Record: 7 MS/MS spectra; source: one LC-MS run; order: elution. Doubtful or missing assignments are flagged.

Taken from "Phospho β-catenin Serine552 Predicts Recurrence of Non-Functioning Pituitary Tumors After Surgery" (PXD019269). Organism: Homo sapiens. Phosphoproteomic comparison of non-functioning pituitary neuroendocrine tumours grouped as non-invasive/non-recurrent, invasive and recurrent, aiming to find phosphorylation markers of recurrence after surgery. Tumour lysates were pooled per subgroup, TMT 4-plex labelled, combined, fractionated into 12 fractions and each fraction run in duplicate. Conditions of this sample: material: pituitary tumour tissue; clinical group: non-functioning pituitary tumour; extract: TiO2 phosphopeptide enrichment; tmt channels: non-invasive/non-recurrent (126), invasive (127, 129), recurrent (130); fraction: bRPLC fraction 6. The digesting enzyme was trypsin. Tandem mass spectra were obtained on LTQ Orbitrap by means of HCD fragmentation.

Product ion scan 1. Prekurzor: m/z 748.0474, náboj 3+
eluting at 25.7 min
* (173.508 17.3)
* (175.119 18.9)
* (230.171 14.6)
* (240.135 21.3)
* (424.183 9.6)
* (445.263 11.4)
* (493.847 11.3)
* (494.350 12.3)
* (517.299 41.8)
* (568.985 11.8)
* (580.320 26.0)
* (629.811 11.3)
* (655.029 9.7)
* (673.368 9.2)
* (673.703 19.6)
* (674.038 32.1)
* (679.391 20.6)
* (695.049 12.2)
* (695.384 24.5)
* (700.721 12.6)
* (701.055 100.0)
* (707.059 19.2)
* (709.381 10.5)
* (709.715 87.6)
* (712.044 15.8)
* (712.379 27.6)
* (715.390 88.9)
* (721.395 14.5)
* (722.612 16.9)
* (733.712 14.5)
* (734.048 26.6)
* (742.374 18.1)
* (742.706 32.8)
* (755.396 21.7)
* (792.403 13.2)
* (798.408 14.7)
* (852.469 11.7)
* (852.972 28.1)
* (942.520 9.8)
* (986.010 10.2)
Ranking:
- [+229.1629]-GGTPAGSARGS[+79.9663]PTRPNPPVR selected as M+1	0.65
Assignments: 175.119 = y1 | 230.171 = tag ion | 445.263 = b3 | 517.299 = y9²⁺ | 580.320 = y11-H3PO4²⁺ | 679.391 = y6

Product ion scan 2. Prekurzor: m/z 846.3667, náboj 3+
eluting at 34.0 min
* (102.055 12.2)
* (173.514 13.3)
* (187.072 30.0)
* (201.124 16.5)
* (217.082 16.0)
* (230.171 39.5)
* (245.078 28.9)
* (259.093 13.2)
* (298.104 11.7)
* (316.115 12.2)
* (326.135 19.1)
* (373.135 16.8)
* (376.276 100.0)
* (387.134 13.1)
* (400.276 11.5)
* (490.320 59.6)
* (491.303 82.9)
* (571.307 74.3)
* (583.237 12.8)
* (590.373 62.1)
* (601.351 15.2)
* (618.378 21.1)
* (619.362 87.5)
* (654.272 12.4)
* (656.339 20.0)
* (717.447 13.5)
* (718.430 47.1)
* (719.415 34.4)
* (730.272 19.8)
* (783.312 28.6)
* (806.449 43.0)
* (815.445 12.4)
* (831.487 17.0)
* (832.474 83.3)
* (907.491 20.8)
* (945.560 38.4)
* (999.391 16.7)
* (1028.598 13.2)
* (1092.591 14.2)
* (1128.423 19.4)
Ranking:
- [+229.1629]-S[+79.9663]QEESEEGEEDATSEVDK[+229.1629] selected as M+1	0.98
Elemental formula: C93[13C]8H161N22[15N]2O49P | Bonds covered: 10 of 17 | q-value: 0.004
Assignments: 102.055 = imm E | 230.171 = tag ion | 298.104 = internal EEG-H2O | 316.115 = internal EEG | 376.276 = y1 | 491.303 = y2 | 590.373 = y3 | 654.272 = b3 | 719.415 = y4 | 783.312 = b4 | 806.449 = y5 | 907.491 = y6 | 999.391 = b6 | 1128.423 = b7

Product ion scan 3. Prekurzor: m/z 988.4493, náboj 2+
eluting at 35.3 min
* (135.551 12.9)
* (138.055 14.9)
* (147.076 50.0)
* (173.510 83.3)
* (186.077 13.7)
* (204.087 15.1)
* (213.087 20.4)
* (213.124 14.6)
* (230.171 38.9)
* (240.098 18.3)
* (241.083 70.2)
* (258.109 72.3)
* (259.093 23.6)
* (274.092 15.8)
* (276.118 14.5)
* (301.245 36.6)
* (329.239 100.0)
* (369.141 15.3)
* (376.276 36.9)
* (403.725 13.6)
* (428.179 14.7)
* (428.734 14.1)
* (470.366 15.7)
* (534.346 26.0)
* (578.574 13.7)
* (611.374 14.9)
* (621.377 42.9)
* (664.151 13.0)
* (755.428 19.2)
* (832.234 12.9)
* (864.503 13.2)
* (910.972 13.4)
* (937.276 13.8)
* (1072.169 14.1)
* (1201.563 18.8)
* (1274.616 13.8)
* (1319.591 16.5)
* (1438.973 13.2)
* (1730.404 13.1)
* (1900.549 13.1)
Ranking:
- [+229.1629]-VPGQGSSEDDLQEEEQ	0.90
Elemental formula: C77[13C]4H127N20[15N]O36 | Mass error: -0.8 ppm | Bonds covered: 6 of 15 | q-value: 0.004
Assignments: 147.076 = y1 | 230.171 = tag ion | 258.109 = y2-H2O | 259.093 = y2-NH3 | 276.118 = y2 | 301.245 = a1 | 329.239 = b1 | 611.374 = b4 | 755.428 = b6 | 1201.563 = b10

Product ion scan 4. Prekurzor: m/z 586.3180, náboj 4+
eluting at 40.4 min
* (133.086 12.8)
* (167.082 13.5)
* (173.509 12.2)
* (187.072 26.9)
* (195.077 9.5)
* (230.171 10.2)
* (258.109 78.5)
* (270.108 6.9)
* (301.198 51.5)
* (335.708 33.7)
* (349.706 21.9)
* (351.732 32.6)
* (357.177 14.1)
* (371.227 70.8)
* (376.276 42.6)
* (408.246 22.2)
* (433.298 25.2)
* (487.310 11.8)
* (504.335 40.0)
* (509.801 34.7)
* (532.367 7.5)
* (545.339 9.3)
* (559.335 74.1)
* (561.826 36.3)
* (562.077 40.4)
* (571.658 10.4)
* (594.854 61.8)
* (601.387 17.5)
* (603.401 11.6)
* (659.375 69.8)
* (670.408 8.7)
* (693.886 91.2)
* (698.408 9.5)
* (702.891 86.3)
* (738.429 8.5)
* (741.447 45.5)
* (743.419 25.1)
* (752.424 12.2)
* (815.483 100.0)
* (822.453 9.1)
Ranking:
- [+229.1629]-K[+229.1629]N[+0.9840]GSTAVAESVAS[+79.9663]PQK[+229.1629]	0.60
Assignments: 230.171 = tag ion | 301.198 = y3²⁺ | 335.708 = y4-H3PO4²⁺ | 351.732 = b2²⁺ | 371.227 = y5-H3PO4²⁺ | 376.276 = y1 | 487.310 = y2-NH3 | 504.335 = y2 | 509.801 = b6²⁺ | 559.335 = b7²⁺ | 561.826 = precursor-H3PO4⁴⁺ | 562.077 = precursor-H3PO4⁴⁺ 13C | 594.854 = b8²⁺ | 601.387 = y3 | 659.375 = b9²⁺ | 670.408 = y4-H3PO4 | 693.886 = b10-H2O²⁺ | 702.891 = b10²⁺ | 741.447 = y5-H3PO4 | 743.419 = b11-H2O²⁺ | 752.424 = b11²⁺ | 822.453 = b13-H3PO4²⁺

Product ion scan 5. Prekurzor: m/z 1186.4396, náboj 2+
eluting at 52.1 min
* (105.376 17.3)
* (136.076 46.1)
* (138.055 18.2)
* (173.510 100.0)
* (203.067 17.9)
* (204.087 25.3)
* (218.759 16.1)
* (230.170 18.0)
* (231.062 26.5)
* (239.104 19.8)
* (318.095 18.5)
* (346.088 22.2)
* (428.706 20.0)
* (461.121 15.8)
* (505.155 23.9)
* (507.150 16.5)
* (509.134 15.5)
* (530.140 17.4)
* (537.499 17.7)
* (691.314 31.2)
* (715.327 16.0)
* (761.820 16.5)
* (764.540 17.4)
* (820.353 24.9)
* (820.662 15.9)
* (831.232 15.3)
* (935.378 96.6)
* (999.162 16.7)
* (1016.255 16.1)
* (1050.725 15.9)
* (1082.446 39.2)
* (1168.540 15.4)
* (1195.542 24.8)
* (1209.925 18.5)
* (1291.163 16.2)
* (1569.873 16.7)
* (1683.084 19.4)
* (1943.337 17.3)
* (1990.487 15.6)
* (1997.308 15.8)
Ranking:
- [+229.1629]-DSGSDEDFLM[+15.9949]EDDDDSDYG	0.90
Elemental formula: C92[13C]4H135N20[15N]O47S | Mass error: +0.1 ppm | Bonds covered: 6 of 18 | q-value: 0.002
Assignments: 136.076 = imm Y | 230.170 = tag ion | 239.104 = y2 | 318.095 = internal DDS | 346.088 = internal DDD | 691.314 = b5 | 820.353 = b6 | 935.378 = b7 | 1082.446 = b8 | 1195.542 = b9

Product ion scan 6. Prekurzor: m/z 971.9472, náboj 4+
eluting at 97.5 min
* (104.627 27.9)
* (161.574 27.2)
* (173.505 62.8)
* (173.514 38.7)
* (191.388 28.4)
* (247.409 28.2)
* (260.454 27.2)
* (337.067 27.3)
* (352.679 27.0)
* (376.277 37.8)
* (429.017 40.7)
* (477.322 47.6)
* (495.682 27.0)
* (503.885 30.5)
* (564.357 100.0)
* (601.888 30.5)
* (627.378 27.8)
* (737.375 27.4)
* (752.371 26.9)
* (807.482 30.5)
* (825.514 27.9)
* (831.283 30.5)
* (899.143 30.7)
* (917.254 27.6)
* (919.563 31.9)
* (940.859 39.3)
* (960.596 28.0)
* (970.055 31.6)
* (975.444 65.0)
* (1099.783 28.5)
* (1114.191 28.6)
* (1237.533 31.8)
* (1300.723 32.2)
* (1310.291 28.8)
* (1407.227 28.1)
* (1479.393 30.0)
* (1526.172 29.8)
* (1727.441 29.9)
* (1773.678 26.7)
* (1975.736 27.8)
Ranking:
- [+229.1629]-EAEGTEEGGEEEDDEEMDPQTIDSLIELSTK[+229.1629] selected as M+1	0.60
Assignments: 376.277 = y1 | 477.322 = y2 | 564.357 = y3 | 919.563 = y6 | 975.444 = b7

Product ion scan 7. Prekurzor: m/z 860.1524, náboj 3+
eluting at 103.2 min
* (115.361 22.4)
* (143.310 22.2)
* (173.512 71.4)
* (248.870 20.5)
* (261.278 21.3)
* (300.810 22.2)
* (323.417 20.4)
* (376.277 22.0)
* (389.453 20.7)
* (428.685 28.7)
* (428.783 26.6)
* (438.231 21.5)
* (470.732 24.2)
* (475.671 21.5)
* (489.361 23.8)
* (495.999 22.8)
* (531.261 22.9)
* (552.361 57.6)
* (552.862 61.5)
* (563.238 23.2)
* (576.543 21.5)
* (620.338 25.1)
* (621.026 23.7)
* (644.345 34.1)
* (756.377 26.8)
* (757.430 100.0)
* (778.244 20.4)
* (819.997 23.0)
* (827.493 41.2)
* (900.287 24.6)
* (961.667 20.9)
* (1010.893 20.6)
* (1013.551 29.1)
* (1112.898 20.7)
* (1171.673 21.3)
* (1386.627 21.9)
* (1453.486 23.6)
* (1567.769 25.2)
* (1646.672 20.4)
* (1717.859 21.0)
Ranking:
- [+229.1629]-EGDIIPPLTGAT[+79.9663]PPLIGHLK[+229.1629] selected as M+1	0.60
- [+229.1629]-EGDIIPPLT[+79.9663]GATPPLIGHLK[+229.1629] selected as M+1	0.25
Assignments (best match): 376.277 = y1 | 489.361 = y2 | 531.261 = b3 | 552.361 = y8²⁺ | 552.862 = y8²⁺ 13C | 644.345 = b4 | 757.430 = b5